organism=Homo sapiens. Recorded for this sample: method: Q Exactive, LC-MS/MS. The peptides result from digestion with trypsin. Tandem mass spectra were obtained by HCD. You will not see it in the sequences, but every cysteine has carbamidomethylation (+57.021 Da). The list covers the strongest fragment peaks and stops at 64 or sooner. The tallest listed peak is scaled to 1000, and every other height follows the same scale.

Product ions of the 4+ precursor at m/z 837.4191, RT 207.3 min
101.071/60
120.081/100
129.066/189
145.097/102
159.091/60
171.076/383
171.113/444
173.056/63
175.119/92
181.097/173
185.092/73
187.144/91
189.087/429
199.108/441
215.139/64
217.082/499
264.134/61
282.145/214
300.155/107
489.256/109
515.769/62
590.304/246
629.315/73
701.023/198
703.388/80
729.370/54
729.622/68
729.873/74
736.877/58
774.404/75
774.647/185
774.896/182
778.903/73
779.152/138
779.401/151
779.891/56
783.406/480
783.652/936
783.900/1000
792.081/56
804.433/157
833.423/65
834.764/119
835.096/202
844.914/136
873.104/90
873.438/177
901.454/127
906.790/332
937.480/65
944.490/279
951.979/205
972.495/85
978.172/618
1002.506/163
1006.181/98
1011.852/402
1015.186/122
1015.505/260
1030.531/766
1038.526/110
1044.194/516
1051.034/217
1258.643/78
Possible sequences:
- TDPTTLTDEEINRFARLDIDPETITWQR [high]
Modified residues: none
Monoisotopic mass: 3345.6477 Da
Error: -0.1 ppm
Explained intensity: 55%
Backbone bonds with an ion: 15 of 27
Protein's organism: Homo sapiens
Neutral mass: 3345.647 Da
Order not shown by the fragments: T1-D2, E9-D18, I19-D20, P21-E22
Fragment matches: 175.12 = y1, 489.26 = y3, 590.30 = y4, 703.39 = y5, 804.43 = y6, 1030.53 = y8, 515.77 = y8²⁺, 1258.64 = y10, 834.76 = y20³⁺, 873.10 = y21³⁺, 906.79 = y22³⁺, 944.49 = y23³⁺, 978.17 = y24³⁺, 1011.85 = y25³⁺, 1044.19 = y26³⁺, 217.08 = b2, 629.32 = b6, 1015.51 = b26³⁺, 189.09 = a2, 171.11 = internal PT-CO, 181.10 = internal PT-H2O, 187.14 = internal TL-CO, 199.11 = internal PT, 215.14 = internal TL, 282.15 = internal PTT-H2O, 300.16 = internal PTT, 101.07 = imm. Q, 120.08 = imm. F, 159.09 = imm. W, 835.10 = y20³⁺ iso1, 873.44 = y21³⁺ iso1